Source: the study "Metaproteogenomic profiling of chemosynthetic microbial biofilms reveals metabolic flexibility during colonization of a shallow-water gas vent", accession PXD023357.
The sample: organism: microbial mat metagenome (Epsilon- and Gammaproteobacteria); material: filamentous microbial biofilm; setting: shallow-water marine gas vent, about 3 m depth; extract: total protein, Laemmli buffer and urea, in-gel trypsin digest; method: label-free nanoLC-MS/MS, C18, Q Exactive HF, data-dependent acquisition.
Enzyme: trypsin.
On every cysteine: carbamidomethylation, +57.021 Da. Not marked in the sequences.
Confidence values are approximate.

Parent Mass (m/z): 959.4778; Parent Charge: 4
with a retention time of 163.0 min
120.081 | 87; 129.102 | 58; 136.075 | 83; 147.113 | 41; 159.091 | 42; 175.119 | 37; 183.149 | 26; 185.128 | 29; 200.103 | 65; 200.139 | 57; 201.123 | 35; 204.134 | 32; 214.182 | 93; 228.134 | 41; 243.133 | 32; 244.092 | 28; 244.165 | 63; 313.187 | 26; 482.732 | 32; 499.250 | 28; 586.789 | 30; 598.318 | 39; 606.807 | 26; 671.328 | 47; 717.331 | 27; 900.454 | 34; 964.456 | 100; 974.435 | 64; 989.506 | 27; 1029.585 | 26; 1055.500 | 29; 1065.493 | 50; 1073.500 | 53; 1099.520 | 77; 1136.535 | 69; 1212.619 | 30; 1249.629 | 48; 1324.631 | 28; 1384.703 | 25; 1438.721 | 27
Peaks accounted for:
147.113 y(1)
204.134 y(2)
964.456 y(9)
482.732 y(9)++
1136.535 y(11)
1249.629 y(12)
200.103 b(3)
499.250 b(6)
598.318 b(7)
1099.520 b(12)
1212.619 b(13)
129.102 y(1)-H2O
201.123 y(4)-NH3++
900.454 y(9)-CH4SO
185.128 internal AI
200.139 internal NI-CO
228.134 internal NI
243.133 internal EL
244.092 internal GAD
313.187 internal AIQ
120.081 imm F
Shortlist:
- AAGADLVGSDELIEAIQAGNIDFDTVIATPNM[+15.9949]MGTLGK	0.30
- AAGADIVGSDELIEAIQAGNIDFDTVIATPNM[+15.9949]MGTLGK	0.30
- AAGADLVGSDELIEAIQAGNIDFDTVIATPNMM[+15.9949]GTLGK	0.30
Observed mass: 3833.882 Da